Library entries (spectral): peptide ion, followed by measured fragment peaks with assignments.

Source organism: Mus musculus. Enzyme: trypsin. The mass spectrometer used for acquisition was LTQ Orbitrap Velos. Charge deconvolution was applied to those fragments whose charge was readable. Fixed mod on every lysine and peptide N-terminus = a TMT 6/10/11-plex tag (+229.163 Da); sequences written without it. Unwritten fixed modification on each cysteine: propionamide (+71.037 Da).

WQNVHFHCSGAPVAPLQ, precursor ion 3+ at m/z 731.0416
110.0718	43	Imm-H
141.1028	24	internal-AP-CO
147.0770	489	y1
169.0983	35	internal-AP
169.1343	57	internal-PV-CO
183.1500	256	internal-PL-CO
197.1295	29	internal-PV
211.1452	217	internal-PL
230.1709	16	tag ion
260.1615	178	y2
268.1663	33	internal-APV
282.1824	21	internal-APL
339.2036	24	y3-H2O
340.1855	22	y3-NH3
357.2151	524	y3
428.2529	85	y4
527.2072	32	?
658.3543	17	b3
757.4258	68	b4
881.9553	25	?
894.4829	130	b5
903.9639	33	?
1041.5518	151	b6
1150.6149	39	a7
1178.6082	138	b7
1324.6600	43	a8
1334.6641	19	?
1352.6565	81	b8
1421.6844	20	b9-H2O
1439.6899	35	b9
1459.9808	33	?
1478.7052	48	b10-H2O
1496.7133	236	b10
1539.7563	192	a11
1549.7347	47	b11-H2O
1567.7498	999	b11
1664.8033	118	b12
1735.8781	141	a13
1763.8723	292	b13
1834.9084	244	b14
Conf.: secure, 99%